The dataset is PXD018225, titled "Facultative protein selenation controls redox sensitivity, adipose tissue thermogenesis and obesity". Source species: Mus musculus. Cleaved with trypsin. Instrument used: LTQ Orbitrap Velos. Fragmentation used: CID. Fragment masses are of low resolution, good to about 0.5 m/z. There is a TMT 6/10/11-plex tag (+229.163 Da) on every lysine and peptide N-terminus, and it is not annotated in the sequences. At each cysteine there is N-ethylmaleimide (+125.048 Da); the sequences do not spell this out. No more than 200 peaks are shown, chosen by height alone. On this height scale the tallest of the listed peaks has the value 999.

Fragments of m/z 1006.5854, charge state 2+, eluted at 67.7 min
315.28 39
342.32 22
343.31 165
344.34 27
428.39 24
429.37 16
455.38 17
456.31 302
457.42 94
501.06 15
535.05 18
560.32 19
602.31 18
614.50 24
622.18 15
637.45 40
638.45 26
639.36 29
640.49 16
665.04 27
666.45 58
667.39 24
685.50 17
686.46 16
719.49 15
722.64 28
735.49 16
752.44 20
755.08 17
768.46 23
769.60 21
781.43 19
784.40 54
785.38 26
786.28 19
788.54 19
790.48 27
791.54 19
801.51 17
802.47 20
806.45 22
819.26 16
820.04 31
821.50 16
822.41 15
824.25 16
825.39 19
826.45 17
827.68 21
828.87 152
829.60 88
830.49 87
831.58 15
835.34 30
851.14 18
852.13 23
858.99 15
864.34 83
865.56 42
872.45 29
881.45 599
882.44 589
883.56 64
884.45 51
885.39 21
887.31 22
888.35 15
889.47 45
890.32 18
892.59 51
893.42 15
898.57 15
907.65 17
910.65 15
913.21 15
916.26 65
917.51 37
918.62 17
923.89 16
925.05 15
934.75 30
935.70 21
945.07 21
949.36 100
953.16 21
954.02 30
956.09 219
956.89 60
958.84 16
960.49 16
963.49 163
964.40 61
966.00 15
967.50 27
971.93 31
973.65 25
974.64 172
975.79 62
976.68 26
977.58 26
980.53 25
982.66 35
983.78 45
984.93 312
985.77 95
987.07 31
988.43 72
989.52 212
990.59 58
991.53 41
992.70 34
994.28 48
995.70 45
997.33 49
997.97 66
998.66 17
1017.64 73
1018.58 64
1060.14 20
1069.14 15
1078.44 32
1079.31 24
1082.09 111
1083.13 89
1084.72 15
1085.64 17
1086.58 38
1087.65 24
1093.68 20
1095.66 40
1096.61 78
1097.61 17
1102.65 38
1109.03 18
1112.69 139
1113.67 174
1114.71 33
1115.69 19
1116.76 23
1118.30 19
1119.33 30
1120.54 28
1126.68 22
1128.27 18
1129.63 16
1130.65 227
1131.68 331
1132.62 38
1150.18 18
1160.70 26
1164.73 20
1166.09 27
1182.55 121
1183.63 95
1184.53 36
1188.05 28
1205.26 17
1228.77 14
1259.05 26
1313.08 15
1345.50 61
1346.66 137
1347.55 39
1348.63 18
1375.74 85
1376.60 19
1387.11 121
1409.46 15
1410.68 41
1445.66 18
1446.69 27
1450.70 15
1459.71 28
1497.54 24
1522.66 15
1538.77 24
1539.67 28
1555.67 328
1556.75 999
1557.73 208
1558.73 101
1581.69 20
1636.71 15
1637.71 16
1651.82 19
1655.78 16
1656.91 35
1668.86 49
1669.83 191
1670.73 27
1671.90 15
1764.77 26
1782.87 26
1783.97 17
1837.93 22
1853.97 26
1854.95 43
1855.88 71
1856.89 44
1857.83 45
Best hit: LIGDRPNTYIYTK
Estimated probability: 55%
Not ruled out: other [45%]
Observed mass: 2011.156 Da
Peak annotations: {"315.28": "a(1)", "343.31": "b(1)", "428.39": "a(2)", "456.31": "b(2)", "457.42": "b(2) iso1", "784.40": "b(5)", "785.38": "b(5) iso1", "881.45": "b(6)", "967.50": "a(7)", "977.58": "b(7)-H2O", "1096.61": "b(8)", "1097.61": "b(8) iso1", "1113.67": "y(7)-H2O", "1114.71": "y(7)-H2O iso1", "1131.68": "y(7)", "1132.62": "y(7) iso1", "1538.77": "y(11)-H2O", "1556.75": "y(11)", "1557.73": "y(11) iso1", "1669.83": "y(12)", "1670.73": "y(12) iso1"}